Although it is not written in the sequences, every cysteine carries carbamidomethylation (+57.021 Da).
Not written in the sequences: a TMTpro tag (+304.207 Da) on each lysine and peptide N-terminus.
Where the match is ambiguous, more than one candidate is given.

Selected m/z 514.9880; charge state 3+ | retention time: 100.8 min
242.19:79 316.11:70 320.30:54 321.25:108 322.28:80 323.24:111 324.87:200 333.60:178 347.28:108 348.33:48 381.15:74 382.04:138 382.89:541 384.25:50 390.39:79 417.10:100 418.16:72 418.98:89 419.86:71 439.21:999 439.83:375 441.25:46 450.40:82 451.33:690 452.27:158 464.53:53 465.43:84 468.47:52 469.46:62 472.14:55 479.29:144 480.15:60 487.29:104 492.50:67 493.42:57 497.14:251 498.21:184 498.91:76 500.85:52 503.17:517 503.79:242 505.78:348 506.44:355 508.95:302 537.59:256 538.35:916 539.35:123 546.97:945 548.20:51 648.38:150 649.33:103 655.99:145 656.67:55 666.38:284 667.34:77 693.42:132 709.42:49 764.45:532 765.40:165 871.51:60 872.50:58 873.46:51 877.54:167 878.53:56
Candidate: FAVAALQSK (99%)
Mods: only the fixed ones; Monoisotopic mass: 1541.9427 Da; Mass error: -0.3 ppm; Intensity explained: 56%; Protein match: ORC ubiquitin ligase 1 (OBI1, Q5W0B1); Precursor neutral mass: 1541.942 Da
Explained peaks:
242.19 79 none
316.11 70 none
320.30 54 none
321.25 108 none
322.28 80 none
323.24 111 none
324.87 200 none
333.60 178 none
347.28 108 b4^2
348.33 48 none
381.15 74 none
382.04 138 none
382.89 541 b5^2
384.25 50 none
390.39 79 y4^2
417.10 100 none
418.16 72 none
418.98 89 none
419.86 71 none
439.21 999 b6^2
439.83 375 none
441.25 46 none
450.40 82 none
451.33 690 y1
452.27 158 none
464.53 53 none
465.43 84 none
468.47 52 none
469.46 62 none
472.14 55 none
479.29 144 none
480.15 60 none
487.29 104 none
492.50 67 none
493.42 57 none
497.14 251 none
498.21 184 none
498.91 76 none
500.85 52 none
503.17 517 b7^2
503.79 242 none
505.78 348 none
506.44 355 none
508.95 302 precursor-H2O^3
537.59 256 none
538.35 916 y2
539.35 123 y2 13C
546.97 945 b8^2
548.20 51 none
648.38 150 y3-H2O
649.33 103 none
655.99 145 none
656.67 55 none
666.38 284 y3
667.34 77 y3 13C
693.42 132 b4
709.42 49 none
764.45 532 b5
765.40 165 b5 13C
871.51 60 none
872.50 58 none
873.46 51 none
877.54 167 b6
878.53 56 b6 13C

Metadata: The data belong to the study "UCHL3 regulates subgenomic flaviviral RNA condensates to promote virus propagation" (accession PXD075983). The material is from Homo sapiens. Sample details: strain: HEK293; material: streptavidin pulldown of cell lysate; extract: biotinylated proteins (BASU proximity labelling, streptavidin enrichment); mixed conditions: ZIKV sfRNA-BoxB or control RNA motif, Zika virus or mock infection. Proteins were subjected to digestion with trypsin. Spectra were recorded on Q Exactive HF using CID fragmentation. Fragment masses are of low resolution, good to about 0.5 m/z.